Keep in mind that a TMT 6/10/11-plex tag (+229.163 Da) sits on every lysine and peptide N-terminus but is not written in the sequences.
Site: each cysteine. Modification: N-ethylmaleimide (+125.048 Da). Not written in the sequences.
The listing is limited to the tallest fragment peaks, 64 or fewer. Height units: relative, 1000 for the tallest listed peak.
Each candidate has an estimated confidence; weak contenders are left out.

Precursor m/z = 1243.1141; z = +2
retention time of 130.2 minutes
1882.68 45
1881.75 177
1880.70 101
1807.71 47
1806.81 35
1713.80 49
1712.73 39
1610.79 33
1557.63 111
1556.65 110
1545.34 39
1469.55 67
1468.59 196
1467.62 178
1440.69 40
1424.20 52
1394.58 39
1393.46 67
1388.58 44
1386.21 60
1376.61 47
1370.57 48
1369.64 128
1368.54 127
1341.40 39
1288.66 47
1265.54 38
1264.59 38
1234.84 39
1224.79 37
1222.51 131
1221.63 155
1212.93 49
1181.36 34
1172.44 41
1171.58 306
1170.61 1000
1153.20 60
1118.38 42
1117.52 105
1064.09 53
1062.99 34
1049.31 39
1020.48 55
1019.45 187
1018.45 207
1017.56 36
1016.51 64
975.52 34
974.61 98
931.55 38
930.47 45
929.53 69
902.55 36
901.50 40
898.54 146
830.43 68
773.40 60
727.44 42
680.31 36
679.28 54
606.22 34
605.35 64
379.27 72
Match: FCPAGVYEFVPLEQGDGFR
Certainty: 99%
PTMs: only the fixed ones; Elemental formula: C113[13C]4H166N25[15N]O32S; Monoisotopic mass: 2484.1987 Da; Precursor mass error: +6.0 ppm; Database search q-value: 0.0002; Source protein: Electron transfer flavoprotein-ubiquinone oxidoreductase, mitochondrial (Etfdh, Q921G7); Precursor neutral mass: 2484.214 Da; Residues whose order the peaks leave open: F1-C2, P3-A4, Y7-E8, P11-E13, Q14-D16, G17-R19
Marked peaks: y3 (379.27); y6 (679.28); y9 (1018.45); y10 (1117.52); y11 (1264.59); y13 (1556.65); y15 (1712.73); y17 (1880.70); b2 (605.35); b4 (773.40); b5 (830.43); b6 (929.53); b8 (1221.63); b9 (1368.54); b10 (1467.62); b13 (1806.81); y12-NH3 (1376.61); a6 (901.50); b2 iso1 (606.22); b6 iso1 (930.47); y10 iso1 (1118.38); b8 iso1 (1222.51); b9 iso1 (1369.64); b10 iso1 (1468.59); y13 iso1 (1557.63); y15 iso1 (1713.80); b13 iso1 (1807.71)

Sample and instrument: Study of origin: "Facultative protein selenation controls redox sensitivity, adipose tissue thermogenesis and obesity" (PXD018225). Sample species: Mus musculus. Cleaved with trypsin. Mass spectrometer: LTQ Orbitrap Velos. Fragmentation method: CID. Low-resolution MS/MS; allow 0.5 m/z on fragment masses.